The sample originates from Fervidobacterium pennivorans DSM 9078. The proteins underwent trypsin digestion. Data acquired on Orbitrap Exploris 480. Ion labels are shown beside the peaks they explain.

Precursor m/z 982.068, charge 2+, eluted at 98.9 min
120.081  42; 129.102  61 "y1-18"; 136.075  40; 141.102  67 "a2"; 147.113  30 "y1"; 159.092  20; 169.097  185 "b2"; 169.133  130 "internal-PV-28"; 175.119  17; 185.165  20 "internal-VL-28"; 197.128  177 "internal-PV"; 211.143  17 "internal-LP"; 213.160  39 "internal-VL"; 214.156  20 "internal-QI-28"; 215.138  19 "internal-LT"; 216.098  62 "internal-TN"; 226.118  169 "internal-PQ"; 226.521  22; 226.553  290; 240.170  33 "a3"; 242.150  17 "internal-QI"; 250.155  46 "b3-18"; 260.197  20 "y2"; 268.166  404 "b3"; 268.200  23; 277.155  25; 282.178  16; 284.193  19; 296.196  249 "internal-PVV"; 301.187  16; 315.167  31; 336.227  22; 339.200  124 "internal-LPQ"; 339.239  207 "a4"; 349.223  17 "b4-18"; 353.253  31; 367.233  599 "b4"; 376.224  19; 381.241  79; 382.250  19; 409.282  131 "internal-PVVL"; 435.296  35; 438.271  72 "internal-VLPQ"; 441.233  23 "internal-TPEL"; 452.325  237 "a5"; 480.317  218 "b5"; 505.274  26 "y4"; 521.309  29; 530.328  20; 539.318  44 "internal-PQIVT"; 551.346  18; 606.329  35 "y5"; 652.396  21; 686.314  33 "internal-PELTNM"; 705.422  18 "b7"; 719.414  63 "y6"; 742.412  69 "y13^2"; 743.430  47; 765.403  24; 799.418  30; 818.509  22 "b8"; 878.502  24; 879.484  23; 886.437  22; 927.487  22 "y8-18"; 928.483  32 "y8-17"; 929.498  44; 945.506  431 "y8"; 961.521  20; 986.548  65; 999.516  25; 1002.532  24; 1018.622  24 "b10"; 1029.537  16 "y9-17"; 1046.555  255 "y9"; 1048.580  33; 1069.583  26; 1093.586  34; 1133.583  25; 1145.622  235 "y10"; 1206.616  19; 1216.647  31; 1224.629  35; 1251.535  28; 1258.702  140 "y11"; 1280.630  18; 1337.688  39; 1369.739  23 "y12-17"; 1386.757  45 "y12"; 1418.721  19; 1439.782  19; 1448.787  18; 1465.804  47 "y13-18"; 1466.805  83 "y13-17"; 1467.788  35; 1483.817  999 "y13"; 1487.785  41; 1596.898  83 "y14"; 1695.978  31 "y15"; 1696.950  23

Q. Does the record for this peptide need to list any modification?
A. No reportable modification.

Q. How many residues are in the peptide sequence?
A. Residue count: 18.

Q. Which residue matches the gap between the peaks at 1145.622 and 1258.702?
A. Observed 113.080, residue mass 113.084, matched to leucine or isoleucine (L/I).

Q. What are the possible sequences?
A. APVVLPQIVTPELTNMLK (high, 99%)

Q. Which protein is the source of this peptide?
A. L-lysine 2,3-aminomutase (Ferpe_0541, H9UAY6), residues 205 to 222.

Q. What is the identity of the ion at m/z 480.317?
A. The peak at m/z 480.317 is the ion b5, which here means the first 5 residues (APVVL), charge 1+.

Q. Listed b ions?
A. b2, b3, b4, b5, b7, b8 and b10.

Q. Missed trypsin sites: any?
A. Zero.